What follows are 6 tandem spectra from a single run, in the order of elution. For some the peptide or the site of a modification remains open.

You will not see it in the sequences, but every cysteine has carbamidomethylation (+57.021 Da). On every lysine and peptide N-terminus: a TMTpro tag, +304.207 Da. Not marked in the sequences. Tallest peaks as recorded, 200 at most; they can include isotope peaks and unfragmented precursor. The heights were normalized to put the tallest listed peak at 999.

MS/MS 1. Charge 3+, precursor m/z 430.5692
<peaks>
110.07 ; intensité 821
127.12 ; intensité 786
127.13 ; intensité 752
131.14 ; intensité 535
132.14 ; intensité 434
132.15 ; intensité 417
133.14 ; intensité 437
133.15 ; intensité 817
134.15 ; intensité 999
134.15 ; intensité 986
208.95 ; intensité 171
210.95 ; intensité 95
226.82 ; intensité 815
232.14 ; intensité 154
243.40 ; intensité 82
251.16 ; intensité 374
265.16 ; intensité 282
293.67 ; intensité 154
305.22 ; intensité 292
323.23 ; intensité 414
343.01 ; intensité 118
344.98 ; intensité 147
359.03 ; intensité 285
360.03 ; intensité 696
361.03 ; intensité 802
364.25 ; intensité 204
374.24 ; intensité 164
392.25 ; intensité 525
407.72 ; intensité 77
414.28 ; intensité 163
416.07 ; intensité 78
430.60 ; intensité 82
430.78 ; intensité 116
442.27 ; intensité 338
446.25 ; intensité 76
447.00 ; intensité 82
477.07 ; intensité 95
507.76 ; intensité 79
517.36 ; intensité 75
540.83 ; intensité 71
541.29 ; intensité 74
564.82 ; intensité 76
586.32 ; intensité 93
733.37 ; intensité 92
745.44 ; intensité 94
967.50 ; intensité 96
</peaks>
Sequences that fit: unassigned

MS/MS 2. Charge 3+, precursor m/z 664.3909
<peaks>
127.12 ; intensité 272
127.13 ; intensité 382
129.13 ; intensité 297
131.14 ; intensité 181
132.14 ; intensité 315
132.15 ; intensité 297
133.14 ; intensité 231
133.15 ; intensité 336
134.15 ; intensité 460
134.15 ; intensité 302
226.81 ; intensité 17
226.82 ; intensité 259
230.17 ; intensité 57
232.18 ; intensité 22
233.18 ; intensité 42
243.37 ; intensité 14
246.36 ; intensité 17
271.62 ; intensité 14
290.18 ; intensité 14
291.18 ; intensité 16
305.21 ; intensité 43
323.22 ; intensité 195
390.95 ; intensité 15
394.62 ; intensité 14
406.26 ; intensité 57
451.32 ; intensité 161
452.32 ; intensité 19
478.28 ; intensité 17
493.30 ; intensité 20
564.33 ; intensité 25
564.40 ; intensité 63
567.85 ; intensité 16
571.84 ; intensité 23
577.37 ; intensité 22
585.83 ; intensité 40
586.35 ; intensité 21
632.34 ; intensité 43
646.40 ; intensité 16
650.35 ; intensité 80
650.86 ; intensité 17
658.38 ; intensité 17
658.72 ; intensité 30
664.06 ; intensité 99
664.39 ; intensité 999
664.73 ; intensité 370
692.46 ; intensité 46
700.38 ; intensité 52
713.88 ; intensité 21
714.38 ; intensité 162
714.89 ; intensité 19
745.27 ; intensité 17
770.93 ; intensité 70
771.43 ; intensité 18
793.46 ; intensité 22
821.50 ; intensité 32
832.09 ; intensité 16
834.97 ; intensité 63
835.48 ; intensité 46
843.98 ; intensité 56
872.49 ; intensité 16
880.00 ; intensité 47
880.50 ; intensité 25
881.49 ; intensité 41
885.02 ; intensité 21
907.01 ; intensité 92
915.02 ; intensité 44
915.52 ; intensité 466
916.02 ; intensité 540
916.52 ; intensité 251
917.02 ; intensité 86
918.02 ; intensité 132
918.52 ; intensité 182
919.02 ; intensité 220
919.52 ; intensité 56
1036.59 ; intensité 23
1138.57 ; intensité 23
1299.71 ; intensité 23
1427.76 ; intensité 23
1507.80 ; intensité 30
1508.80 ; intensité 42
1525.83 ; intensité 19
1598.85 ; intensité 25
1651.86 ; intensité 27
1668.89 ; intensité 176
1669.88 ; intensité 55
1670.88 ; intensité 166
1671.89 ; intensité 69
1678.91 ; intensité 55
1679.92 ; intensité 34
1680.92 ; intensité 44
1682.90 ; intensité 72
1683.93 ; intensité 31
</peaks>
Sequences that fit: unknown

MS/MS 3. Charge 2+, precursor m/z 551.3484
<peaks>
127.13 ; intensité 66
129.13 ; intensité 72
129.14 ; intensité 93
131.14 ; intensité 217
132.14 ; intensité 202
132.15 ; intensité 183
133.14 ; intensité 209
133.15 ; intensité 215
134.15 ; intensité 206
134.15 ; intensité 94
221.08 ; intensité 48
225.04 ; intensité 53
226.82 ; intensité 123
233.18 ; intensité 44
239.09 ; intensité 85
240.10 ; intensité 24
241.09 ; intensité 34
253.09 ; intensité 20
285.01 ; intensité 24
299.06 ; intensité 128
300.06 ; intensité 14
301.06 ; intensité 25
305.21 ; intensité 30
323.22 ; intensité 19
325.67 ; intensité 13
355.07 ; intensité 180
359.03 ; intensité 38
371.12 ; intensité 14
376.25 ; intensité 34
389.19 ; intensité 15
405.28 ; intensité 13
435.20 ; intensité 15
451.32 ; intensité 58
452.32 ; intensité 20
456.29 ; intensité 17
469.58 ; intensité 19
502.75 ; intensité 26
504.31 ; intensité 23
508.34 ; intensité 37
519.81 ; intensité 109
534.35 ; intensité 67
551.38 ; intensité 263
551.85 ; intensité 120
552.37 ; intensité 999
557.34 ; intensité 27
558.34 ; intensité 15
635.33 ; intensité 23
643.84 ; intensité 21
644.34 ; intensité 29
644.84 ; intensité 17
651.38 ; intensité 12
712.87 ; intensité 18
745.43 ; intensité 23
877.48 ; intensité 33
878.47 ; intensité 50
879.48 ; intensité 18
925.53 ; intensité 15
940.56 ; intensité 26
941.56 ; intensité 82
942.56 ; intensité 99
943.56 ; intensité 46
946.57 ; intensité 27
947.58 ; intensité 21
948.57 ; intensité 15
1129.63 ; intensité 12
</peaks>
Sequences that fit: not identified

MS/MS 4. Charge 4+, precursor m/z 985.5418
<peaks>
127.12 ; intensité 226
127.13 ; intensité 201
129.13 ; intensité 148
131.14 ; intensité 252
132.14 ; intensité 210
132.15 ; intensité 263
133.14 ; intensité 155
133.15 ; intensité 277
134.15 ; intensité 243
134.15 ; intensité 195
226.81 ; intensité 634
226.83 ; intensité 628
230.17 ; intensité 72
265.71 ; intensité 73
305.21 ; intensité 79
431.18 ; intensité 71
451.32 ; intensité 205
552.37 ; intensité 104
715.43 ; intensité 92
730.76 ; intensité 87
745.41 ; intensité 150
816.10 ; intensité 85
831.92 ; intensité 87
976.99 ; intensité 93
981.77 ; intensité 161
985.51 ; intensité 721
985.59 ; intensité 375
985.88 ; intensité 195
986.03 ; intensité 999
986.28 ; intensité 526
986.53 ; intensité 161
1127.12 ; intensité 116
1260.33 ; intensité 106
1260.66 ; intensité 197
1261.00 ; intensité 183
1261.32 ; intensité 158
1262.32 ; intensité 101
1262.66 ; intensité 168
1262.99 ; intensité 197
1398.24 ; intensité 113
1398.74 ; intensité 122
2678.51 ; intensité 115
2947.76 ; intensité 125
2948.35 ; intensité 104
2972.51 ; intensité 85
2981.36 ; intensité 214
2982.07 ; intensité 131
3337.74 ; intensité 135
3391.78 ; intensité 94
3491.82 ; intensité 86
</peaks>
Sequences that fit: no confident match

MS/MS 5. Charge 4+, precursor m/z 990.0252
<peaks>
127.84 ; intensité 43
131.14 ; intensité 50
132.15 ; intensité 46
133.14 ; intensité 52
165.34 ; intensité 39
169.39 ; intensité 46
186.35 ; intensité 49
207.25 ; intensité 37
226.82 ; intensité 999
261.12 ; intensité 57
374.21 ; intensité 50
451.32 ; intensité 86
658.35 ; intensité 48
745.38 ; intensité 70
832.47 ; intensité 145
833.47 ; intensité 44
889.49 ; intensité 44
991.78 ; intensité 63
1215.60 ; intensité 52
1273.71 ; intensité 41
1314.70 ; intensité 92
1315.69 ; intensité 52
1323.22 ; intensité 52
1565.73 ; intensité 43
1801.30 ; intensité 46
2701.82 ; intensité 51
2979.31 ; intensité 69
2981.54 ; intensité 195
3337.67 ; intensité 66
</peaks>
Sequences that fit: unknown

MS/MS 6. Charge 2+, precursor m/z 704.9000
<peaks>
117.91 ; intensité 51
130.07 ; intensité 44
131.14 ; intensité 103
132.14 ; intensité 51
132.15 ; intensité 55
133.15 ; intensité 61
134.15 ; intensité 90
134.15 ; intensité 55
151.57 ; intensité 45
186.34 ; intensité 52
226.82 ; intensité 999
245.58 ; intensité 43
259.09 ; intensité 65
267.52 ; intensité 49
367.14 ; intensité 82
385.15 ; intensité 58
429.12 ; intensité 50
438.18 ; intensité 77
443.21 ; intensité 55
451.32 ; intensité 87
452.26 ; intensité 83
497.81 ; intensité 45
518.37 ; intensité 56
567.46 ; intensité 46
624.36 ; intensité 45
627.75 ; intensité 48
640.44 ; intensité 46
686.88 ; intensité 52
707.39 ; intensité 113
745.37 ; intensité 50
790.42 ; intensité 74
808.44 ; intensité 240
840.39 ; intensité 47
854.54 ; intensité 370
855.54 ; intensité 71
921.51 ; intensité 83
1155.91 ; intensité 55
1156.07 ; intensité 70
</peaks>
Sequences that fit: none found

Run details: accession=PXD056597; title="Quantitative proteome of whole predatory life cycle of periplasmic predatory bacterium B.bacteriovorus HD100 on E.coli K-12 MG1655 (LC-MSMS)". Sample: Bdellovibrio bacteriovorus HD100. Conditions of this sample: strain: HD100 and K-12 MG1655; material: cell pellet; genotype: wild type; medium: Ca/HEPES buffer. The proteins were cleaved with trypsin. Instrument | Orbitrap Fusion Lumos.